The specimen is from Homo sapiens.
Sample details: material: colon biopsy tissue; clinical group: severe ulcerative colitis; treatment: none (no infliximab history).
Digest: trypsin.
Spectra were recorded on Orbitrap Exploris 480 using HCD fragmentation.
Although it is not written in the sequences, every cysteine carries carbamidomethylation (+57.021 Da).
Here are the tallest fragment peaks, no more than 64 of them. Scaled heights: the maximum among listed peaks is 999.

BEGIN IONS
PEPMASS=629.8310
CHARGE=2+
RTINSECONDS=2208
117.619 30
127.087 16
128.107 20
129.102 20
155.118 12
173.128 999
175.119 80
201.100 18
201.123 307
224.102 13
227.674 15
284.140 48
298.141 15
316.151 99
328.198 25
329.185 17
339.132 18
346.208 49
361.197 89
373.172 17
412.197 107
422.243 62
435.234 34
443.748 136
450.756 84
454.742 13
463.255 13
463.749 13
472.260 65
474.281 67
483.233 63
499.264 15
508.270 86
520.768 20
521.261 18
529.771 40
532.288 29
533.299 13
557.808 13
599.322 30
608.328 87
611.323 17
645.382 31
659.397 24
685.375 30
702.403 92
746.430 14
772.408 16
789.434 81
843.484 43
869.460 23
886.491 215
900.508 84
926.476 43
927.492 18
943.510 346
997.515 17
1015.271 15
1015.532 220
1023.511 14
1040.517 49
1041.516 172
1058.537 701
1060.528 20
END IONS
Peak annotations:
173.128,a(2)
175.119,y(1)
201.123,b(2)
298.141,b(3)-H2O
316.151,b(3)
361.197,y(2)
373.172,b(4)
435.234,y(7)-NH3(2+)
443.748,y(7)(2+)
463.255,y(8)-H2O(2+)
463.749,y(8)-NH3(2+)
472.260,y(8)(2+)
474.281,y(3)
520.768,y(9)-H2O(2+)
521.261,y(9)-NH3(2+)
529.771,y(9)(2+)
645.382,y(4)
685.375,y(5)-NH3
702.403,y(5)
772.408,y(6)-NH3
789.434,y(6)
869.460,y(7)-NH3
886.491,y(7)
926.476,y(8)-NH3
943.510,y(8)
1040.517,y(9)-H2O
1041.516,y(9)-NH3
1058.537,y(9)
Putative peptide: TVDGPSGK[+43.0058]LWR
Est. probability: 0.90
Modifications: carbamylation on K8 | Formula: C55H87N17O17 | Monoisotopic mass: 1257.6466 Da | Mass error: +0.7 ppm | Matched intensity: 73% | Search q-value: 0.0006 | Protein's organism: Homo sapiens | Order not shown by the fragments: T1-V2